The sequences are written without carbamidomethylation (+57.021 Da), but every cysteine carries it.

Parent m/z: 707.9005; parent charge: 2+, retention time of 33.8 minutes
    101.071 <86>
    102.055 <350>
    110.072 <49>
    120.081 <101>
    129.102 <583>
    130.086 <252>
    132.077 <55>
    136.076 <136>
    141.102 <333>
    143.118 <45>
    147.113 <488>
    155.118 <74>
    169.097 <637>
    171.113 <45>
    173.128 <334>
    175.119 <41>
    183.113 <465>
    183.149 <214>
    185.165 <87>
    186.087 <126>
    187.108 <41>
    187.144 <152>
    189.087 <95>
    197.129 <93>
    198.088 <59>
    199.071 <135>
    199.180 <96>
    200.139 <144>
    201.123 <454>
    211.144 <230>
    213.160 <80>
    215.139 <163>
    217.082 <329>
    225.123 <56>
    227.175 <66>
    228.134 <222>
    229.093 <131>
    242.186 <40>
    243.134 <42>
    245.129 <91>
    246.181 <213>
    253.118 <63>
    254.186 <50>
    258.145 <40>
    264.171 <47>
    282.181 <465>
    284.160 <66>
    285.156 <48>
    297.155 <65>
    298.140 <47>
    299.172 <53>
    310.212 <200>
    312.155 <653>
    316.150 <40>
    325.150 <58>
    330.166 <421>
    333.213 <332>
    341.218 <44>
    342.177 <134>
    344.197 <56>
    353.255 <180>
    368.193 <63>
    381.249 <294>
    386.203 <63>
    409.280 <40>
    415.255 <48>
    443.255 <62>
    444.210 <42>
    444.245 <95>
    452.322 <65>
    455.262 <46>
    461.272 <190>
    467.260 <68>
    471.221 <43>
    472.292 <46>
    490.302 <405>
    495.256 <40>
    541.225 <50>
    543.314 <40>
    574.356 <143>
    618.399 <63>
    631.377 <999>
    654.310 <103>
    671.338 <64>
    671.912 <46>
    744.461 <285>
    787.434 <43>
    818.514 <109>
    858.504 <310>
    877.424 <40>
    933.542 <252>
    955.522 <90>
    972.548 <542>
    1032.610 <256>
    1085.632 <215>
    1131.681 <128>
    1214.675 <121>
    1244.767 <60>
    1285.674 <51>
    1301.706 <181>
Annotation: y1 (147.113), y2 (246.181), y3 (333.213), y4 (461.272), y5 (574.356), y6 (631.377), y7 (744.461), y8 (858.504), y9 (972.548), y10 (1085.632), y10++ (543.314), y11 (1214.675), y12 (1301.706), b2 (201.123), b3 (330.166), b6 (671.338), y1-H2O (129.102), y1-NH3 (130.086), y4-NH3 (444.245), y9-NH3 (955.522), b2-H2O (183.113), b3-H2O (312.155), b6-NH3 (654.310), a2 (173.128), int IG-CO (143.118), int IG (171.113), int SV (187.108), int SE-CO (189.087), int SE-H2O (199.071), int LN-CO (200.139), int EL-CO (215.139), int SE (217.082), int EL-H2O (225.123), int LN (228.134), int NN (229.093), int EL (243.134), int NIG (285.156), int GLQ (299.172), int LNN (342.177), int GLQS (386.203), int SELN (444.210), int LNNI (455.262), int ELNN (471.221), immonium Q (101.071), immonium E (102.055)
Interpretation: ISELNNIGLQSVK
Confidence: confident
Modifications: none | Elemental formula: C61H107N17O21 | Calculated mass: 1413.7827 Da | Error: +2.6 ppm | Cleavages seen: 12 of 12 | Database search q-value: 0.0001 | Protein: Methyl-accepting chemotaxis sensory transducer (Cthe_2663, A3DIT3) | Location: 191-203 | Precursor neutral mass: 1413.786 Da
Probably mixed in: APIVVNSIKPFVK [z=2] - b2 (169.097), b3 (282.181), b4 (381.249), y4 (490.302), y5 (618.399), y7 (818.514)

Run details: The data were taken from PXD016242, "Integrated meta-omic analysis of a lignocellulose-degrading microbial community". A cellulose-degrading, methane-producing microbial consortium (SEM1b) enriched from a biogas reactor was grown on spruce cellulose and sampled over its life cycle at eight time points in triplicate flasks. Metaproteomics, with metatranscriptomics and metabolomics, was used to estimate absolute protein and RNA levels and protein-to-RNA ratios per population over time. Sample details: organism: SEM1b microbial consortium (Ruminiclostridium thermocellum, Coprothermobacter proteolyticus, Methanothermobacter thermautotrophicus and others); material: cells from culture; medium: spruce cellulose medium; time: 23 h. The protease here was trypsin. Which instrument and fragmentation? Q Exactive and HCD.